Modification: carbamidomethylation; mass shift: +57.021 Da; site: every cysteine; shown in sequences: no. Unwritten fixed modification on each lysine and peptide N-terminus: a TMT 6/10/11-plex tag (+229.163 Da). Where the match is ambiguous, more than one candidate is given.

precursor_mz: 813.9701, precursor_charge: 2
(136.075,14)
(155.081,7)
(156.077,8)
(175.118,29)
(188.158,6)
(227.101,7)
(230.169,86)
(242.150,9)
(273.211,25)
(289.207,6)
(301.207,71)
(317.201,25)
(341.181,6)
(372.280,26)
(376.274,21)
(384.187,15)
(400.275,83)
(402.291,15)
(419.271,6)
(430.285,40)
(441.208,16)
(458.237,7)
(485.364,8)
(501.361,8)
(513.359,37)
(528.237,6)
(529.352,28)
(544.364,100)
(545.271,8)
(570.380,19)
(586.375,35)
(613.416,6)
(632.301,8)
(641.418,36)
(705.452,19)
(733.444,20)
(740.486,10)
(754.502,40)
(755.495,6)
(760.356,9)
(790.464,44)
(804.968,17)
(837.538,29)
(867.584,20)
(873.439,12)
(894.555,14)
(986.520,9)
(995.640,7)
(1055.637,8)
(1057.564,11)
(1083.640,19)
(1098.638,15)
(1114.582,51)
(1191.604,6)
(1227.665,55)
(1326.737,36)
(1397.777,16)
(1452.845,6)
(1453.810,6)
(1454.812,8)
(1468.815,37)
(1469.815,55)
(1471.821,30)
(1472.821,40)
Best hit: AVIGALLQSSGPER
Match probability: 0.99
Other candidates: none close
Mods: only the fixed ones
Elemental formula: C68[13C]4H124N19[15N]O22
Error: -2.9 ppm
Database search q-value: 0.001
Measured neutral mass: 1625.926 Da
Peptide ends: one end was not made by the enzyme
Order not shown by the fragments: G11-E13
Peak assignments: 175.12 y1, 458.24 y4, 545.27 y5, 632.30 y6, 760.36 y7, 873.44 y8, 986.52 y9, 1057.56 y10, 1114.58 y11, 1227.67 y12, 1326.74 y13, 301.21 b1, 400.28 b2, 513.36 b3, 570.38 b4, 641.42 b5, 754.50 b6, 867.58 b7, 995.64 b8, 384.19 y3-17, 441.21 y4-17, 528.24 y5-17, 273.21 a1, 372.28 a2, 485.36 a3, 804.97 prec-18^2+, 155.08 internal-GP, 227.10 internal-PE, 242.15 internal-LQ, 230.17 tag ion

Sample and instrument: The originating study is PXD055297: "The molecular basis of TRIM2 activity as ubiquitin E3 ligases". The study's record names Homo sapiens and Mus musculus. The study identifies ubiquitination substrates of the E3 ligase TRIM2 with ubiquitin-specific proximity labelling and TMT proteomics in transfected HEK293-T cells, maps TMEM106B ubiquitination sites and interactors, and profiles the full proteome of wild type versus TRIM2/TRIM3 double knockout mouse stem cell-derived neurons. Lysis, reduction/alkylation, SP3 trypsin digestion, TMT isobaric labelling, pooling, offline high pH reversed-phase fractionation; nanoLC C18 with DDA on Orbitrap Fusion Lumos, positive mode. Sample conditions: method: TMT isobaric labelling, high pH reversed-phase fractionation, nanoLC-MS/MS DDA; fraction: fraction 7. The digest was prepared with trypsin. Fragmentation used: HCD.